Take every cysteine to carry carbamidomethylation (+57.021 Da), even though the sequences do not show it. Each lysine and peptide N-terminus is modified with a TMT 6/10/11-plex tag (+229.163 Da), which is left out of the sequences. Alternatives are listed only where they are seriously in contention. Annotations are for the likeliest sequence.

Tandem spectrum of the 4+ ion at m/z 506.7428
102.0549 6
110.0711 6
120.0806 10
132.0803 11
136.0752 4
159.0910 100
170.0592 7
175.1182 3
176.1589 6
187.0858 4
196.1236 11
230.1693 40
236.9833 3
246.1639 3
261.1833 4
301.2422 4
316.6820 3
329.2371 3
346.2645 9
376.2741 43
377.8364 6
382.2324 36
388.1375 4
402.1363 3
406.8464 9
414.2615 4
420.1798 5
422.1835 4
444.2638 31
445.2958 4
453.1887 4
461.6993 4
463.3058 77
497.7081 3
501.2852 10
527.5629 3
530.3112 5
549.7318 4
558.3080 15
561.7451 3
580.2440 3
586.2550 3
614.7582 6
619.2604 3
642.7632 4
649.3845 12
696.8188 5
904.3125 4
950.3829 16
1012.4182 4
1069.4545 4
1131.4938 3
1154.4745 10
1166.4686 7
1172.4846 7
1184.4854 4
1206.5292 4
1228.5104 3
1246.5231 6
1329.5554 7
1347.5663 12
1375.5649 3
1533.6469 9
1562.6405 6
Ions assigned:
102.0549 → imm E
120.0806 → imm F
159.0910 → imm W
230.1693 → whole tag
301.2422 → a1+
316.6820 → y3-NH3++
329.2371 → b1+
376.2741 → y1+
444.2638 → b2+
445.2958 → y2-H2O+
463.3058 → y2+
501.2852 → b3+
530.3112 → a4+
558.3080 → b4+
649.3845 → y3+
1012.4182 → b7+
1228.5104 → b9-H2O+
1246.5231 → b9+
1347.5663 → a10+
1375.5649 → b10+
Putative peptide: VDGGWTEFSEWSK + a calcium ion in place of two protons (+37.947 Da) (site open)
Match confidence: 90%
Protein: Uncharacterized protein (NEMVEDRAFT_v1g121670, A7SKJ0)
Residues: 1-13
Observed mass: 2022.942 Da

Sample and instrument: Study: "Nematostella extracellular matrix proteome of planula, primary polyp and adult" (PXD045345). The sample derives from Nematostella vectensis. Recorded for this sample: material: decellularized mesoglea (extracellular matrix). The protease here was trypsin. Data were collected on Q Exactive.